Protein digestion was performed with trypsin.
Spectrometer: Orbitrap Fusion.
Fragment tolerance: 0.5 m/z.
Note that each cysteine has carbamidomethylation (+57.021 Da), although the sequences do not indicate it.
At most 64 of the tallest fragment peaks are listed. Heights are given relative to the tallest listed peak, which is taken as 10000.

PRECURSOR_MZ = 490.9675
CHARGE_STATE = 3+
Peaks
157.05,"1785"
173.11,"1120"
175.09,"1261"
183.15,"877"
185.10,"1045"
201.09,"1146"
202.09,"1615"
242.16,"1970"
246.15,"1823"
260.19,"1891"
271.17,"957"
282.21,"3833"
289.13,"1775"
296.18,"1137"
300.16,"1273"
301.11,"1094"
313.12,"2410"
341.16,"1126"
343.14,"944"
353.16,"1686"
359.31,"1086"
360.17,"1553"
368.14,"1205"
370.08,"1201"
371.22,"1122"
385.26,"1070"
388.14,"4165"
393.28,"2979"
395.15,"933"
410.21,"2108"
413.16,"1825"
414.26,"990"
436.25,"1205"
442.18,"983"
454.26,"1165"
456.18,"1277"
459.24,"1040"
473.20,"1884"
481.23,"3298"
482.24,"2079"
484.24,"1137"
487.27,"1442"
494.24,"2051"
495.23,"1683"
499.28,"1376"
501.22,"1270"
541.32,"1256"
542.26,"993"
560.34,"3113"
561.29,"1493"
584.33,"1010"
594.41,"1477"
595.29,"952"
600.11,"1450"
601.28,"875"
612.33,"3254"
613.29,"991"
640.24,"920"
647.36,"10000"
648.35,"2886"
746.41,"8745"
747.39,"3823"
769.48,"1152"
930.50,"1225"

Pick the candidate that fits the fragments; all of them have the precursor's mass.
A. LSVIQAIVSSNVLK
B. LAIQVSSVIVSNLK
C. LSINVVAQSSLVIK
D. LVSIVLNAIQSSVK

A
Count the b and y ions that match: 12 for A, 4 for B, 5 for C and 3 for D.

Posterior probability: 0.99
Peaks accounted for: 260.19 is y2 +LK, 359.31 is y3 +V, 473.20 is y4 +N, 560.34 is y5 +S, 647.36 is y6 +S, 746.41 is y7 +V, 930.50 is y9 +AI, 201.09 is b2 +LS, 300.16 is b3 +V, 541.32 is b5 +IQ, 612.33 is b6 +A, 242.16 is y2-H2O, 282.21 is b3-H2O, 173.11 is a2, 385.26 is a4, 584.33 is a6, 456.18 is b9++ or y4-NH3, 561.29 is y5 13C, 613.29 is b6 13C, 648.35 is y6 13C, 747.39 is y7 13C